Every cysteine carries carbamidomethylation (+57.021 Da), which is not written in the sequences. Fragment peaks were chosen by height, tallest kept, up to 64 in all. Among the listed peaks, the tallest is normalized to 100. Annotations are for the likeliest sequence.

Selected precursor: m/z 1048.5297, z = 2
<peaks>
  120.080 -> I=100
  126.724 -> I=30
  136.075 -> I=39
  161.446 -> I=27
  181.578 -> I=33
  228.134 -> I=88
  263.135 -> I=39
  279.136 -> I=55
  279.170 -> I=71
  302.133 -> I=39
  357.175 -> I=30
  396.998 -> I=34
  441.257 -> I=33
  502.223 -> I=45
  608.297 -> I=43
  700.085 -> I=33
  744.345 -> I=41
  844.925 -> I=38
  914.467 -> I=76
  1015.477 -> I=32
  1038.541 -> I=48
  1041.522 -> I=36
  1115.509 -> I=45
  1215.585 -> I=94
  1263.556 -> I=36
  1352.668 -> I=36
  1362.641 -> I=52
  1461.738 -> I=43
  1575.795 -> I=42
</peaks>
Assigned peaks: 120.08 -> immonium F; 1215.59 -> b12+; 228.13 -> int. NL; 914.47 -> b9+; 279.17 -> y2+; 1362.64 -> b13+; 502.22 -> b5+; 608.30 -> b12++; 1461.74 -> b14+; 1575.80 -> b15+; 744.35 -> b7+; 302.13 -> int. TAE; 844.93 -> b16++; 357.18 -> int. NLE
Best hit: SNDGKIEGLTAEFVNLEFL - 0.99
Modified residues: none
Error: -1.2 ppm
Bond coverage: 9 of 18
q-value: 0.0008

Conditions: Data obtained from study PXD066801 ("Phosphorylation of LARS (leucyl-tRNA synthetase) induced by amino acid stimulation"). The sample was obtained from Homo sapiens. The sample: strain: HEK293T; material: cells; genotype: overexpression of FLAG-tagged LARS; extract: anti-FLAG affinity purification, in-gel digest of LARS band. Proteins were subjected to digestion with trypsin. MS instrument: Orbitrap Eclipse.